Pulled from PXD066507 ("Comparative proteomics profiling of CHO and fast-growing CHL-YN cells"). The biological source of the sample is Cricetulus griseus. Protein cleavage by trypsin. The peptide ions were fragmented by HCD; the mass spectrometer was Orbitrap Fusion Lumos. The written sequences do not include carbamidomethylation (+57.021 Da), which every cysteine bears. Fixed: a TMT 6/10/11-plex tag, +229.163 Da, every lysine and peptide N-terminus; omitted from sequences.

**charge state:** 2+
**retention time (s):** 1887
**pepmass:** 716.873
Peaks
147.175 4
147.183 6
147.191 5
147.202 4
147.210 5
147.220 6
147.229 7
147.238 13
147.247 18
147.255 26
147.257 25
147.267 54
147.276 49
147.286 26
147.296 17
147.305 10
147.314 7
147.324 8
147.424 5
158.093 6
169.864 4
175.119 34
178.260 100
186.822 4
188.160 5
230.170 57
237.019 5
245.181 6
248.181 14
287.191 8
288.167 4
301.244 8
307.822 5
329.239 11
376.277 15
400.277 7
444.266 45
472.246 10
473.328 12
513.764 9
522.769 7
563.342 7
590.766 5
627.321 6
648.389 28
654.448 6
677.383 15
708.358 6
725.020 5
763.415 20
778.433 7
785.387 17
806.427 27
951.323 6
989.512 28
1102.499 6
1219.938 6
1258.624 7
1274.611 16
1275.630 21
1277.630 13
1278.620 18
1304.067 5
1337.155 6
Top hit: GLYNEHTVDR
Confidence in the match: high, 99%
Other candidates: nothing close
Mods: only the fixed ones; Elemental formula: C59[13C]4H98N17[15N]O20; Share of listed intensity explained: 22%; Cleavages seen: 8 of 9; Species: Cricetulus griseus
Annotation: 175.119 -> y1, 627.321 -> y5, 287.191 -> b1, 400.277 -> b2, 563.342 -> b3, 677.383 -> b4, 806.427 -> b5, 472.246 -> b6^2+, 522.769 -> b7^2+, 1258.624 -> b9, 158.093 -> y1-17, 513.764 -> b7-18^2+, 778.433 -> a5, 708.358 -> parent-17^2+, 230.170 -> cleaved tag